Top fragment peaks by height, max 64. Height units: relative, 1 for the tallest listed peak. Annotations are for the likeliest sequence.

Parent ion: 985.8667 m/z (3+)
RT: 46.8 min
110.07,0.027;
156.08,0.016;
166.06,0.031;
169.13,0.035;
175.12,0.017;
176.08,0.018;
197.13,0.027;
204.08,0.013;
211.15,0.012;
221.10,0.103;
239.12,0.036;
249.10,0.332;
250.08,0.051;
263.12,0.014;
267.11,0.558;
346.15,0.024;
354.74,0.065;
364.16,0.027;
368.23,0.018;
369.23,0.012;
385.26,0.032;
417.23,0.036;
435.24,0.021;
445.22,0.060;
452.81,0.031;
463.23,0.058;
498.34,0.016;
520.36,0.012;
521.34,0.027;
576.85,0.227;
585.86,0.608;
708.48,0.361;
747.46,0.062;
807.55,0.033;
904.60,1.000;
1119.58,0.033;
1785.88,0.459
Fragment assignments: {"267.11": "b2", "1785.88": "y16-H2O", "249.10": "b2-H2O", "576.85": "b10++", "747.46": "y7", "445.22": "b4-H2O", "463.23": "b4", "239.12": "a2", "169.13": "int PV-CO", "1119.58": "y10", "110.07": "imm. H", "364.16": "b3", "197.13": "int PV", "346.15": "b3-H2O", "435.24": "a4", "175.12": "y1", "211.15": "int PL", "520.36": "int PVPLL", "369.23": "y3"}
First choice: EHPVPLLPIRQ[Deamidated]TLPEDNEEPPALPPR
Match confidence: 70%
Could also be: EHPVPLLPIRQTLPEDNEEPPALPPR with an M+1 precursor (confidence 10%); EHPVPLLPIRQTLPEDN[Deamidated]EEPPALPPR (confidence 10%)
Protein's organism: Homo sapiens

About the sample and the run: The sample was obtained from Homo sapiens. Digestion protease: trypsin. Fragmentation technique: HCD.